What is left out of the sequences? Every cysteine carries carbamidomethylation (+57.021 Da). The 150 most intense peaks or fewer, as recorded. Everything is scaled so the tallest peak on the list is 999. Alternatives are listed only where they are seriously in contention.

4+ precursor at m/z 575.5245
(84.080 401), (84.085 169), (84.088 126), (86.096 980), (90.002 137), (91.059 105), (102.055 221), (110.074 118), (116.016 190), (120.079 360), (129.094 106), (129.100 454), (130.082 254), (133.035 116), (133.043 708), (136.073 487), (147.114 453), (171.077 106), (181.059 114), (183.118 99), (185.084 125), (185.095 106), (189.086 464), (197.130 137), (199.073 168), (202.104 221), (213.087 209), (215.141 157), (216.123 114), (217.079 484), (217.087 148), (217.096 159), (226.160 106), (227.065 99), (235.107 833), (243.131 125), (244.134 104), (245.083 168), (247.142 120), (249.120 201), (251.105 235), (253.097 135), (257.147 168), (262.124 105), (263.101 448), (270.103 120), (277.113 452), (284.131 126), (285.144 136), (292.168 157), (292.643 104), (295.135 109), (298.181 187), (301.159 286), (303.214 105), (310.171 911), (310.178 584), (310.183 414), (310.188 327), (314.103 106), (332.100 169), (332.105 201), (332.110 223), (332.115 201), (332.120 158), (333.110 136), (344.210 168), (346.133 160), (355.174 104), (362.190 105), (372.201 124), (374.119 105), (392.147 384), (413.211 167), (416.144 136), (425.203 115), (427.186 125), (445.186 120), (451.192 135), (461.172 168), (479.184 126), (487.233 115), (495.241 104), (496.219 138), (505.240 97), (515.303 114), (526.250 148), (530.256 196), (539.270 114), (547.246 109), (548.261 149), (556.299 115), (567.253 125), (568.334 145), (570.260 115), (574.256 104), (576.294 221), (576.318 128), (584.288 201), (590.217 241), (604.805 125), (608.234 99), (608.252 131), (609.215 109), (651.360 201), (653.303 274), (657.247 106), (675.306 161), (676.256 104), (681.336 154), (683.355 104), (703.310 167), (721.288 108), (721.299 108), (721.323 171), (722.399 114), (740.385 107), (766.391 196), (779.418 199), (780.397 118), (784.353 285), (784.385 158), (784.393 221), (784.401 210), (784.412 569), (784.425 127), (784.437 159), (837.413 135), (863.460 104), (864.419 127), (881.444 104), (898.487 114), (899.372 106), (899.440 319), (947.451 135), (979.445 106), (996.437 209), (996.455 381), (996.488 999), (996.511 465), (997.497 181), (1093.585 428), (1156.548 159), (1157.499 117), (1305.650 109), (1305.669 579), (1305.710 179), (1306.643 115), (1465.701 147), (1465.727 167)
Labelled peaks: 86.10 -> L/I immonium, 133.04 -> C(cam) immonium, 310.18 -> y2+, 1305.67 -> y12+, 136.07 -> Y immonium, 217.08 -> b2+, 189.09 -> a2+, 129.10 -> y1-H2O+, 147.11 -> y1+, 1093.59 -> y10+, 84.08 -> K-NH3 immonium, 392.15 -> int. EDF, 120.08 -> F immonium, 301.16 -> int. GSR, 653.30 -> y12++, 130.08 -> y1-NH3+, 590.22 -> b5-H2O+, 332.11 -> b3+, 102.06 -> E immonium, 584.29 -> int. PDGSRA, 298.18 -> int. PVT, 721.32 -> b6+, 199.07 -> b2-H2O+, 461.17 -> b4-H2O+, 703.31 -> b6-H2O+, 413.21 -> int. PVTD, 292.17 -> y2-H2O+, 526.25 -> y4+, 1465.70 -> y13+, 837.41 -> y15-H2O++, 451.19 -> a4+, 479.18 -> b4+, 604.81 -> y11++, 372.20 -> int. GSRA, 425.20 -> y3+, 722.40 -> y6+, 314.10 -> b3-H2O+, 608.23 -> b5+, 505.24 -> int. DFEL
Assignment: SEDFELLCPDGSRAPVTDYK (99%)
Modifications: only the fixed ones
Calculated monoisotopic mass: 2298.0474 Da
Precursor error: +9.3 ppm
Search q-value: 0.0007
Neutral mass: 2298.069 Da
Order not shown by the fragments: S1-E2, G11-A14, P15-V16

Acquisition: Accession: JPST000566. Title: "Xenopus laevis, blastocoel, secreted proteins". Material from Xenopus laevis was analysed. Proteolysis: trypsin.